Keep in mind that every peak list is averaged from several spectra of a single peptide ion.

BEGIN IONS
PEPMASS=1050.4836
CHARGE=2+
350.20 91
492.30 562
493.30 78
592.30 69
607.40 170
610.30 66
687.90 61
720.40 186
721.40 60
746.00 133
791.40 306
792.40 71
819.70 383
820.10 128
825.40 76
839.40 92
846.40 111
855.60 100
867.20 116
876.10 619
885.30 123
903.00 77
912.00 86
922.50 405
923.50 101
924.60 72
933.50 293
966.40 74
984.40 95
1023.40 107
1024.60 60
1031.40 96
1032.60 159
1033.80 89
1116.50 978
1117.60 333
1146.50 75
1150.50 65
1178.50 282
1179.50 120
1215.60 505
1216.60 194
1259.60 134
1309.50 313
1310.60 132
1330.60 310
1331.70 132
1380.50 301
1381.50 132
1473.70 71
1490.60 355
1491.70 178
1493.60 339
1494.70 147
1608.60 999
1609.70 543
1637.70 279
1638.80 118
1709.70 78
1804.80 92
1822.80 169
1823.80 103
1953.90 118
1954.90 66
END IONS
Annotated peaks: y4 at 492.30 | y5 at 607.40 | y6 at 720.40 | y7 at 791.40 | y8 at 922.50 | y10 at 1116.50 | y11 at 1215.60 | y12 at 1330.60 | y13 at 1490.60 | y13(2+) at 746.00 | y14 at 1637.70 | y14(2+) at 819.70 | y15(2+) at 876.10 | y16(2+) at 933.50 | b3 at 350.20 | b5 at 610.30 | b7 at 885.30 | b8 at 984.40 | b10 at 1178.50 | b11 at 1309.50 | b12 at 1380.50 | b13 at 1493.60 | b14 at 1608.60 | b15 at 1709.70 | b15(2+) at 855.60 | b16 at 1822.80 | b16(2+) at 912.00 | b17 at 1953.90 | y13-NH3 at 1473.70 | b5-H2O at 592.30 | b8-H2O at 966.40 | b9-H2O at 1023.40 | b16-H2O at 1804.80 | b16-H2O(2+) at 903.00 | a10 at 1150.50 | b7-H2O or y15-H2O(2+) at 867.20 | y4+i at 493.30 | y6+i at 721.40 | y7+i at 792.40 | y8+i at 923.50 | b9-H2O+i at 1024.60 | y10+i at 1117.60 | b10+i at 1179.50 | y11+i at 1216.60 | b11+i at 1310.60 | y12+i at 1331.70 | b12+i at 1381.50 | y13+i at 1491.70 | b13+i at 1494.70 | b14+i at 1609.70 | y14+i at 1638.80 | b16+i at 1823.80 | b17+i at 1954.90
Best candidate: SFDIFC(cam)DVGHMALDTLMK
Certainty: 0.99
Mods: carbamidomethylation on C6 | Chemical formula: C92H142N22O28S3 | Theoretical neutral mass: 2098.9526 Da | Protein: Cytochrome P450 4B1 (Cyp4b1, P15129) | Position in protein: 177-194 | Residues whose order the peaks leave open: S1-F2, G9-H10

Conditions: Taxon: Rattus norvegicus. The fragmentation method was CID. Fragment m/z values are accurate only to about 0.5.